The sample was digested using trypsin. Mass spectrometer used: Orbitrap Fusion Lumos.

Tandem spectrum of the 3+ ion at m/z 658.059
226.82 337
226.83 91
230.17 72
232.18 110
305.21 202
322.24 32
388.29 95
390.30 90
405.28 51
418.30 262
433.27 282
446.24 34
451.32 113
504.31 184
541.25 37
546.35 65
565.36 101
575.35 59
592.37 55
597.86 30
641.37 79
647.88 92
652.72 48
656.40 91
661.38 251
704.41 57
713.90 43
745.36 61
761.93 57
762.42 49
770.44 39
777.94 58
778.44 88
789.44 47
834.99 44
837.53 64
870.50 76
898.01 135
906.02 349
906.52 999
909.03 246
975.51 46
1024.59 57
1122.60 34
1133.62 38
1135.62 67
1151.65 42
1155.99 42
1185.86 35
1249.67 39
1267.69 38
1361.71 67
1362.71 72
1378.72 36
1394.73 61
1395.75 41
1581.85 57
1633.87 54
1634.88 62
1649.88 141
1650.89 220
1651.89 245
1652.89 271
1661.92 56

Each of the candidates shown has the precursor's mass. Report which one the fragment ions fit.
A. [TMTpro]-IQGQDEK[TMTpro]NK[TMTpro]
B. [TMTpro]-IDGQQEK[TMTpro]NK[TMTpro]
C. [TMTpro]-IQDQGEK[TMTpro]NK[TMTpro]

Answer: C ([TMTpro]-IQDQGEK[TMTpro]NK[TMTpro]).

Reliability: 99%
Assignments: 305.21: whole tag; 390.30: a1; 418.30: b1; 451.32: y1; 546.35: b2; 565.36: y2; 592.37: y5^2; 647.88: y6-NH3^2; 656.40: y6^2; 661.38: b3; 704.41: b7^2; 713.90: y7^2; 777.94: y8^2; 778.44: y8^2+i; 789.44: b4; 975.51: b6